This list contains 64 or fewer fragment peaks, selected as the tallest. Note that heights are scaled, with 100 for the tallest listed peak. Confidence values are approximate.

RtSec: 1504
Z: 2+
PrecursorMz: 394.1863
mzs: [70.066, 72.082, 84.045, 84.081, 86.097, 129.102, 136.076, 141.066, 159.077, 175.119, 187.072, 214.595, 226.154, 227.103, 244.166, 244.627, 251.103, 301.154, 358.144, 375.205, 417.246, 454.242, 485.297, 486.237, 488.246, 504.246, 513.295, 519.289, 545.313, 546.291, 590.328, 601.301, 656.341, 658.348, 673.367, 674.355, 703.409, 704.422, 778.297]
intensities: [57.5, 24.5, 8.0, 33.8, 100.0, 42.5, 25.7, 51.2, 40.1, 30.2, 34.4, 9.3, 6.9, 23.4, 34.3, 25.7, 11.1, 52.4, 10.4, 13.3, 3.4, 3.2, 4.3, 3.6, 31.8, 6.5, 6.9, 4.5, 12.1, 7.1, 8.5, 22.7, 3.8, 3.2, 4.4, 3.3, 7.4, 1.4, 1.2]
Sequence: ADPEMPK
Est. probability: 0.95
Modified residues: none; Bond coverage: 4 of 6; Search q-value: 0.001; Stretches of unproven order: A1-D2, P6-K7
Peak identities:
  70.066 Imm-P
  84.045 Imm-E-H2O
  84.081 Imm-K-NH3
  129.102 y1-H2O+
  159.077 a2+
  187.072 b2+
  226.154 y2-H2O+
  244.166 y2+
  301.154 y5++
  358.144 int(PEM)
  375.205 y3+
  486.237 y4-H2O+
  504.246 y4+
  601.301 y5+

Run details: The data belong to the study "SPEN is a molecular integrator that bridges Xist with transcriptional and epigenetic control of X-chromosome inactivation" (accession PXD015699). The sample material stems from Mus musculus. Sample details: material: nuclear extract; extract: GFP-trap immunoprecipitate. Digestion of the proteins employed trypsin. Instrument: Q Exactive HF-X, HCD.